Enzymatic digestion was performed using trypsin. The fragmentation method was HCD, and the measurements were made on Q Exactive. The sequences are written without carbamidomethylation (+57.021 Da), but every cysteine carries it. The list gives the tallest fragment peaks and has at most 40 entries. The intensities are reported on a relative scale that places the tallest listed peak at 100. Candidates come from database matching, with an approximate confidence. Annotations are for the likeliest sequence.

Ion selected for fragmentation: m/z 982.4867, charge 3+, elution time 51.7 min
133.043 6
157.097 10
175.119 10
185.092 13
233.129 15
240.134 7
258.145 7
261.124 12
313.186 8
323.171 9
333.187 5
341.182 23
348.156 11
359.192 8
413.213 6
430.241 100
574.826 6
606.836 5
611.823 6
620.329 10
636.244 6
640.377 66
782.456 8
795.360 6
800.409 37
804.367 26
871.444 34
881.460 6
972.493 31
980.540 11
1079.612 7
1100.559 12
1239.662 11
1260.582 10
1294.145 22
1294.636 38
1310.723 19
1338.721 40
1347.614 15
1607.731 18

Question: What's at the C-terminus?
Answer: R = arginine.

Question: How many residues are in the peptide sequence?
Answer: Its length is 27 residues.

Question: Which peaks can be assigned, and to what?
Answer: {"175.119": "y1", "333.187": "y3", "430.241": "y4", "640.377": "y6", "800.409": "y7", "871.444": "y8", "972.493": "y9", "1100.559": "y10", "1260.582": "y11", "1347.614": "y12", "1607.731": "y14", "804.367": "y14(2+)", "157.097": "b2", "258.145": "b3", "359.192": "b4", "782.456": "b8", "1079.612": "b11", "1239.662": "b12", "620.329": "b12(2+)", "1338.721": "b13", "413.213": "y4-NH3", "795.360": "y14-H2O(2+)", "240.134": "b3-H2O", "341.182": "b4-H2O", "1310.723": "a13", "185.092": "int. PS", "233.129": "int. PY-CO", "261.124": "int. PY", "348.156": "int. PYS", "636.244": "int. PYSCQ", "133.043": "imm(C(cam))"}

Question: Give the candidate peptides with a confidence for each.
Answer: VGTTPLGRPSLCVPYSCQTACPLPGTR - high, 99%

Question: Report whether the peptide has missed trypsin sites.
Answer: No missed cleavages.

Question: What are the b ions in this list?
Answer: b2, b3, b4, b8, b11, b12 and b13.